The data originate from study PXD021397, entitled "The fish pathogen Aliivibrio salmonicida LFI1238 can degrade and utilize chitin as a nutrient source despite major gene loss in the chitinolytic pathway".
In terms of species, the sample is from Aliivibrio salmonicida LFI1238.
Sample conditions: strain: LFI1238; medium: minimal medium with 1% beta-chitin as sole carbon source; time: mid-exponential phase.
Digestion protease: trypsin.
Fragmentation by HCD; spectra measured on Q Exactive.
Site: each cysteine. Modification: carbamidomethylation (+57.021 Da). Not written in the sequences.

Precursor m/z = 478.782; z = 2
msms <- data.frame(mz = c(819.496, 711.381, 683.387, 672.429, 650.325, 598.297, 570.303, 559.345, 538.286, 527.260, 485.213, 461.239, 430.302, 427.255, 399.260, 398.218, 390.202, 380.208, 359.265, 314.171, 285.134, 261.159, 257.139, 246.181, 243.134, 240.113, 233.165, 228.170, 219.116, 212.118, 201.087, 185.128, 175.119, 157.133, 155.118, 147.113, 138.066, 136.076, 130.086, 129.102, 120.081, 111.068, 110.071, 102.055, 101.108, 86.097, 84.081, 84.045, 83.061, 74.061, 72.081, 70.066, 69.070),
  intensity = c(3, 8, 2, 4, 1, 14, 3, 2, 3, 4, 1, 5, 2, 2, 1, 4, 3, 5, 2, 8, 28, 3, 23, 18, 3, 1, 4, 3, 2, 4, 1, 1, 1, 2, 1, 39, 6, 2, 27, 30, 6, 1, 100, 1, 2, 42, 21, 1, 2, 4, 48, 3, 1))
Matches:
1. HFIEAIVK - firm, 99%
Modified residues: none | Chemical formula: C46H73N11O11 | Backbone bonds with an ion: 7 of 7 | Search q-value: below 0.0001 | Source protein: Trigger factor (tig, B6EHK2) | Location: 74-81 | Species: Aliivibrio salmonicida | Neutral mass: 955.549 Da
Fragment matches: 72.08: imm. V, 84.05: imm. E-H2O, 84.08: imm. K-NH3, 86.10: imm. L/I, 101.11: imm. K, 102.06: imm. E, 110.07: imm. H, 120.08: imm. F, 129.10: y1-H2O, 130.09: y1-NH3, 147.11: y1, 157.13: internal-AI-CO, 185.13: internal-AI, 201.09: internal-EA, 228.17: y2-H2O, 233.17: internal-FI-CO, 243.13: internal-IE, 246.18: y2, 257.14: a2, 261.16: internal-FI, 285.13: b2, 314.17: internal-IEA, 359.27: y3, 380.21: b3-H2O, 390.20: internal-FIE, 398.22: b3, 427.26: internal-IEAI, 430.30: y4, 461.24: internal-FIEA, 527.26: b4, 559.35: y5, 570.30: a5, 598.30: b5, 672.43: y6, 683.39: a6, 711.38: b6, 819.50: y7